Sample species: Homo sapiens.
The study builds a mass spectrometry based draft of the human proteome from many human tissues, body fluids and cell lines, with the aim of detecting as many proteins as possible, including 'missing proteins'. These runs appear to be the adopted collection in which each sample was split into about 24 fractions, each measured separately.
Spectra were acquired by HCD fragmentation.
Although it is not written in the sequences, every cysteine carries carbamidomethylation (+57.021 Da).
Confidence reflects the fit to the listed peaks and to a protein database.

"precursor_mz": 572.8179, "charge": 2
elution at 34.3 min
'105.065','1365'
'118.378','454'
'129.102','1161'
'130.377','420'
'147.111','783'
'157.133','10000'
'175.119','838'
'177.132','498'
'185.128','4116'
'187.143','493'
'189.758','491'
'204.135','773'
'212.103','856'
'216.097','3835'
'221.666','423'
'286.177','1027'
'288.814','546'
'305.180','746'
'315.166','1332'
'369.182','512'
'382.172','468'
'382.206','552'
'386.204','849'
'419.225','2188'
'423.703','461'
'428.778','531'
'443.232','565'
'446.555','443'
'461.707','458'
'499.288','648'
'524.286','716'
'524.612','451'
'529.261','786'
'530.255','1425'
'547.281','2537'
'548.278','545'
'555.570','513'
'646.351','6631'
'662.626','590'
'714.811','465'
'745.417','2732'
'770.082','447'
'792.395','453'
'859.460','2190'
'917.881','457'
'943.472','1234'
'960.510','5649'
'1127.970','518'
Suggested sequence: AITNVVQNTGK - 99%
Modified residues: none; Calculated monoisotopic mass: 1143.6248 Da; Cleavages seen: 9 of 10; Source protein: Protein NOXP20 (FAM114A1, Q8IWE2); Order not fixed by the main ion series: A1-I2
Identified fragments:
129.102	y1-H2O
147.111	y1
157.133	a2
185.128	b2
204.135	y2
216.097	internal-TN
286.177	b3
305.180	y3
315.166	y6-NH3²⁺
382.206	b4-H2O
419.225	y4
499.288	b5
530.255	y5-NH3
547.281	y5
646.351	y6
745.417	y7
859.460	y8
943.472	y9-NH3
960.510	y9